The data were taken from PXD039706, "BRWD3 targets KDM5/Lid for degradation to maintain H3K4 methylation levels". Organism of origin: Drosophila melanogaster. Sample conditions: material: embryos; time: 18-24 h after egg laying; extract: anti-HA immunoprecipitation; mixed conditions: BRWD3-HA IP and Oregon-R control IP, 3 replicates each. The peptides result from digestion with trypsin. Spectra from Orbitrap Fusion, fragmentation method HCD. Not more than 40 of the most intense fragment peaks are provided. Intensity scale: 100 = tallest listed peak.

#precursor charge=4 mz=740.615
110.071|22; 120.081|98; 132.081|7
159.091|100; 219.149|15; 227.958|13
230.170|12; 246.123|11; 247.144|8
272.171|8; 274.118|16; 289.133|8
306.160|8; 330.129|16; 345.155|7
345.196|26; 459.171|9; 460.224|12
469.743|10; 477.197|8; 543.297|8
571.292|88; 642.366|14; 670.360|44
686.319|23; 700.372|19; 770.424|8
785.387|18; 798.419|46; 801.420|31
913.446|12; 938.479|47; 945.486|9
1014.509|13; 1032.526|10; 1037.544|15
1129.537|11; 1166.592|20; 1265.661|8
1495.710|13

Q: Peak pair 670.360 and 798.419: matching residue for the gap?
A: Between the peaks lies a gap of 128.059, matching glutamine (Q), for which the residue mass is 128.059.

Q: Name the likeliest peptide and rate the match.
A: [TMT6plex]-DPEVQFSWFVDDVEVHTAQTQPR
Confidence: 0.99

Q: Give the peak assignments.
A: {"immonium H": 110.071, "immonium F": 120.081, "immonium W": 159.091, "int FV-CO": 219.149, "whole tag": 230.170, "int SW-CO": 246.123, "int FV": 247.144, "y2": 272.171, "int SW": 274.118, "int VDD": 330.129, "b1": 345.196, "int DDVE": 459.171, "y8++": 469.743, "int FVDD": 477.197, "a3": 543.297, "b3": 571.292, "a4": 642.366, "b4": 670.360, "y6": 700.372, "a5": 770.424, "b5": 798.419, "y7": 801.420, "y8": 938.479, "b6": 945.486, "b7-H2O": 1014.509, "b7": 1032.526, "y9": 1037.544, "y10": 1166.592, "y11": 1265.661, "y13": 1495.710}

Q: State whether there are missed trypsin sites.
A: Count: 0.

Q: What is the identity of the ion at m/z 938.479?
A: m/z 938.479 is assigned as y8, that is, the last 8 residues (HTAQTQPR), charge 1+.

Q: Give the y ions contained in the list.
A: y2, y6, y7, y8, y9, y10, y11 and y13.

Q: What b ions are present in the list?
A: b1, b3, b4, b5, b6 and b7.